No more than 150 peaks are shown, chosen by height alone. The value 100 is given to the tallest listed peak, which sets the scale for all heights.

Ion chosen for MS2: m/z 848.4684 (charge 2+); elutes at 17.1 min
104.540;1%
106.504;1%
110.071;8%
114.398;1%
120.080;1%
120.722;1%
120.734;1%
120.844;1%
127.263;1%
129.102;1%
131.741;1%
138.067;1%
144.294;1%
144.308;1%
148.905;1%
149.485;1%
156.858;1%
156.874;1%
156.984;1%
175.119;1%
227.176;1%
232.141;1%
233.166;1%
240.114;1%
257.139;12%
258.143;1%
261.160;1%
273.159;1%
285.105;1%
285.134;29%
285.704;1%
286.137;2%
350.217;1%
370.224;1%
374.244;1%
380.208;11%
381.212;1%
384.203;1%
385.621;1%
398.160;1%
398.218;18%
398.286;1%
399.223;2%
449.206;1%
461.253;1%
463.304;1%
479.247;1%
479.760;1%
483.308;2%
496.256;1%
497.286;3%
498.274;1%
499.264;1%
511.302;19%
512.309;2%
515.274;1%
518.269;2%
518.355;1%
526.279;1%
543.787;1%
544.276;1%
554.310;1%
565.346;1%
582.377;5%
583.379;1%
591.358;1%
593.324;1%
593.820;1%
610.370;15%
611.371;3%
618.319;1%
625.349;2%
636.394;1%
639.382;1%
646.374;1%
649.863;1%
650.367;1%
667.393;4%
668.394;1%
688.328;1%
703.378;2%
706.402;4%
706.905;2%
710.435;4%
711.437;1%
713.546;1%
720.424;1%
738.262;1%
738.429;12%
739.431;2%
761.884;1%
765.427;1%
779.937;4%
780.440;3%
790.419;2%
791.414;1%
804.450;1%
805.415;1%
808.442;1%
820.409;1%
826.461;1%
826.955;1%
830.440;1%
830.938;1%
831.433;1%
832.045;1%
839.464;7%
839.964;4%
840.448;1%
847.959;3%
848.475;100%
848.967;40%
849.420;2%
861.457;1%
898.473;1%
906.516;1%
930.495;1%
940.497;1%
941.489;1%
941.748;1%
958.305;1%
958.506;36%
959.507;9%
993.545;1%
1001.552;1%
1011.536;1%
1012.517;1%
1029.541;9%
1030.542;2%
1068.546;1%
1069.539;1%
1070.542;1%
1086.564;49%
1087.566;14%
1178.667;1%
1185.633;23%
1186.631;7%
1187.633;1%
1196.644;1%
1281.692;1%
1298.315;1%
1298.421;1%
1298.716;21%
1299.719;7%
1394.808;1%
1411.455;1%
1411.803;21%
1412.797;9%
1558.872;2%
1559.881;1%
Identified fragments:
mz,ion
175.119,y1 +R
232.141,y2 +G
518.269,y5 +GTQ
703.378,y7 +GK
790.419,y8 +S
861.457,y9 +A
958.506,y10 +P
479.760,y10^2
1029.541,y11 +A
515.274,y11^2
1086.564,y12 +G
543.787,y12^2
1185.633,y13 +V
593.324,y13^2
1298.716,y14 +L
649.863,y14^2
1411.803,y15 +I
706.402,y15^2
1558.872,y16 +F
779.937,y16^2
285.134,b2 +HF
398.218,b3 +I
511.302,b4 +L
610.370,b5 +V
667.393,b6 +G
738.429,b7 +A
906.516,b9 +PA
993.545,b10 +S
1178.667,b12 +GK
940.497,y10-H2O
941.489,y10-NH3
1011.536,y11-H2O
1012.517,y11-NH3
1068.546,y12-H2O
1069.539,y12-NH3
1281.692,y14-NH3
380.208,b3-H2O
720.424,b7-H2O
257.139,a2
370.224,a3
483.308,a4
582.377,a5
710.435,a7
839.464,p-H2O^2
227.176,int(IL)
233.166,int(FI-CO)
261.160,int(FI)
374.244,int(FIL)
110.071,immonium H
120.080,immonium F
258.143,a2+i
286.137,b2+i
381.212,b3-H2O+i
399.223,b3+i
512.309,b4+i
583.379,a5+i
611.371,b5+i
650.367,y14^2+i
668.394,b6+i
706.905,y15^2+i
711.437,a7+i
739.431,b7+i
780.440,y16^2+i
839.964,p-H2O^2+i
959.507,y10+i
1030.542,y11+i
1070.542,y12-NH3+i
1087.566,y12+i
1186.631,y13+i
1187.633,y13+2i
1299.719,y14+i
1412.797,y15+i
1559.881,y16+i
Proposed peptides:
1) HFILVGAPASGKGTQGR: high
Modifications: none
Backbone bonds with an ion: 13 of 16
Source protein: Adenylate kinase (adk, B2UQN1)
Residues: 6-22
Measured neutral mass: 1694.922 Da
Residues whose order the peaks leave open: G11-K12, G13-Q15

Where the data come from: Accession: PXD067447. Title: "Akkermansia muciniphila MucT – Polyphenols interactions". Taxonomy: Akkermansia muciniphila ATCC BAA-835. The sample: strain: MucT (ATCC BAA-835); material: cells; medium: basal medium; treatment: vehicle control; time: 21 h. Digested with trypsin. Instrument: Orbitrap Exploris 480 (fragmentation by HCD).